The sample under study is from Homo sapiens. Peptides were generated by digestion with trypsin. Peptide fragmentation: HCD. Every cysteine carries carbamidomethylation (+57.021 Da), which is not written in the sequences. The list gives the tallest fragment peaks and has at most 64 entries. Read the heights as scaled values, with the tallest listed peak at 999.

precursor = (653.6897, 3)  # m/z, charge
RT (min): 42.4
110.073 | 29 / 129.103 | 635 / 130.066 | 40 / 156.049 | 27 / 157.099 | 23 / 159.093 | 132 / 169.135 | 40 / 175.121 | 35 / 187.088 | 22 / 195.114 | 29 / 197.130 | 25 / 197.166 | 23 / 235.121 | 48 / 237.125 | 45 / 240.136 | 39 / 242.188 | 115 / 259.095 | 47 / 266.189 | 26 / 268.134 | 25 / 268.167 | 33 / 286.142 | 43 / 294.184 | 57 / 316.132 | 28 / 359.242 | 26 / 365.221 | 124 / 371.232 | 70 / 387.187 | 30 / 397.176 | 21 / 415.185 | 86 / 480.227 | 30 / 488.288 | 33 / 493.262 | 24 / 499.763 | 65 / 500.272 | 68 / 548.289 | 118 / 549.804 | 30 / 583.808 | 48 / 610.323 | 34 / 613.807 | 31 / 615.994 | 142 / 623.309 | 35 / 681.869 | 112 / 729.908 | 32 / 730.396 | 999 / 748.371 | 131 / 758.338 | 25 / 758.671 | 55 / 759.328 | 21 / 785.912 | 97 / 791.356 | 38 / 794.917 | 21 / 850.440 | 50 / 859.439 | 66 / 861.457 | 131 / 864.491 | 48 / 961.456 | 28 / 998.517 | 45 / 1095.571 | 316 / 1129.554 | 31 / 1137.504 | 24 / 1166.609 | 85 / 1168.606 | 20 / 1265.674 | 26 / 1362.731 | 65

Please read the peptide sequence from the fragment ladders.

With m/z 653.6897 and charge 3+, the precursor has a neutral mass of 1958.047 Da.

y series, read from the C-terminus, starting from water plus a proton (19.018):
y1 175.121: +156.103 = R
y3 359.242: +184.121 = a mass that would fit A + L/I
y4 488.288: +129.046 = maybe E
y6 748.371: +260.083 = a mass that would fit E + M
y7 861.457: +113.086 = L/I
y8 998.517: +137.060 = H
y9 1095.571: +97.054 = P
y10 1166.609: +71.038 = A
y11 1265.674: +99.065 = V
y12 1362.731: +97.057 = P
Last y -> MH+ (whole peptide): 596.32 = an unread stretch

b series, reading in from the N-terminus, initial value a proton (1.007):
b2 242.188: +241.181 = a mass that would fit K + L/I
b3 371.232: +129.044 = E
b4 500.272: +129.040 = E
b? 864.491: +364.219 = an unread stretch

Given the precursor mass, the b ion at 500.272 and the y ion at 1362.731 break bonds that are 97.06 apart: P

Combined: [241.181 Da]EEPPVAPHL[260.083 Da][129.046 Da][184.121 Da]R. These steps give only the mass of each gap. L is written for L/I.

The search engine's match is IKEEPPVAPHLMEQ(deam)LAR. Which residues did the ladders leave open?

- IK: calculated 241.179, observed 241.181
- ME: calculated 260.083, observed 260.083
- Q(deam): calculated 129.043, observed 129.046
- LA: calculated 184.121, observed 184.121
Total: 1958.030 Da calculated, 1958.047 Da from the precursor.

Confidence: 0.99
Peak annotations: 730.396: y(13)(2+), 1095.571: y(9), 615.994: y(16)(3+), 861.457: y(7), 748.371: y(6), 365.221: PPVA internal, 548.289: y(9)(2+), 242.188: b(2), 681.869: y(12)(2+), 785.912: y(14)-H2O(2+), 1166.609: y(10), 371.232: b(3), 500.272: b(4), 859.439: y(15)(2+), 1362.731: y(12), 499.763: y(8)(2+), 294.184: PPV internal, 850.440: y(15)-H2O(2+), 235.121: PH internal, 864.491: b(8), 583.808: y(10)(2+), 259.095: EE internal, 998.517: y(8), 169.135: PV-CO internal, 175.121: y(1), 488.288: y(4), 268.167: PVA internal, 549.804: b(10)(2+), 110.073: Imm-H, 195.114: PP internal, 1265.674: y(11), 359.242: y(3), 197.130: PV internal, 794.917: y(14)(2+)